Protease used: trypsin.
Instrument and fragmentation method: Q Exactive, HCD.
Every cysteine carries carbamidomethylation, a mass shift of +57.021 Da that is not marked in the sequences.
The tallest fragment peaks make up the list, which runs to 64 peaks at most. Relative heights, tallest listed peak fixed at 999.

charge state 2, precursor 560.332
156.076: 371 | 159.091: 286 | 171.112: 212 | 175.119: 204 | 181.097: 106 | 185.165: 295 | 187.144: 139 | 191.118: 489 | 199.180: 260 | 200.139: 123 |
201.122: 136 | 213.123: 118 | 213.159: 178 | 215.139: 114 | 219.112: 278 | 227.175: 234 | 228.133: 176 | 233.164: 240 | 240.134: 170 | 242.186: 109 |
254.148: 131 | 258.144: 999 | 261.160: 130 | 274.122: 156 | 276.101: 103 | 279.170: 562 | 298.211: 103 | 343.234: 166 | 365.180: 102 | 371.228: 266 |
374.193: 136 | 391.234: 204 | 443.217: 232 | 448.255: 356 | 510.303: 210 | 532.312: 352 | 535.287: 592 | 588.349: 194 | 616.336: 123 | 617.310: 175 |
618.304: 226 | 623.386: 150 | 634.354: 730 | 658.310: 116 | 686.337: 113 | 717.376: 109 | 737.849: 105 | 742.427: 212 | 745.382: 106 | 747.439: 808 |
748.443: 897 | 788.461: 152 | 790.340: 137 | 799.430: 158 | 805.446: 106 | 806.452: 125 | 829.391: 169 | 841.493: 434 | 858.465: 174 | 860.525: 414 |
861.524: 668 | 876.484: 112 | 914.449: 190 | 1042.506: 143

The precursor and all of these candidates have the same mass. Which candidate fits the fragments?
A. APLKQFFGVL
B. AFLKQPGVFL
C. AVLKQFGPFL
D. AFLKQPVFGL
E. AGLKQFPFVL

B, peptide AFLKQPGVFL. Matched b and y ion counts: 0 for A, 7 for B, 3 for C, 4 for D and 1 for E.

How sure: firm, 98%
Assignments: a2 = 191.118, b2 = 219.112, y2-H2O = 261.160, y2 = 279.170, y5 = 532.312, b5 = 588.349, b7 = 742.427, y7 = 788.461, b8 = 841.493